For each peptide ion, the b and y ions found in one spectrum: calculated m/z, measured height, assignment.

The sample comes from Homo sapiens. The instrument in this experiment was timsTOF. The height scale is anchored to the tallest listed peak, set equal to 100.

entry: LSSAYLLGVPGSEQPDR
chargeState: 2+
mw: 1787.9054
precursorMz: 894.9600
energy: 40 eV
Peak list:
288.155  45 b3
359.193  56 b4
522.256  23 b5
635.340  37 b6
644.300  33 y5
731.332  39 y6
748.424  36 b7
788.353  34 y7
805.445  27 b8
885.406  100 y8
904.514  52 b9
984.474  43 y9
1001.567  28 b10
1041.496  42 y10
1154.580  36 y11
1267.664  22 y12
1430.727  17 y13

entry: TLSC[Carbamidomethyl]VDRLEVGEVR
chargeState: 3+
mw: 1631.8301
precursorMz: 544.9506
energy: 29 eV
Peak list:
403.230  47 y3
460.251  28 y4
536.791  21 y9++
666.340  39 y11++
688.362  25 y6
709.856  100 y12++
766.398  23 y13++
832.398  34 b7

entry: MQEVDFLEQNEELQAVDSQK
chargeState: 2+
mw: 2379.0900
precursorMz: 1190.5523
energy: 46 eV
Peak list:
477.230  83 y4
576.299  65 y5
603.244  96 b5
647.336  100 y6
1260.607  73 y11
1388.665  55 y12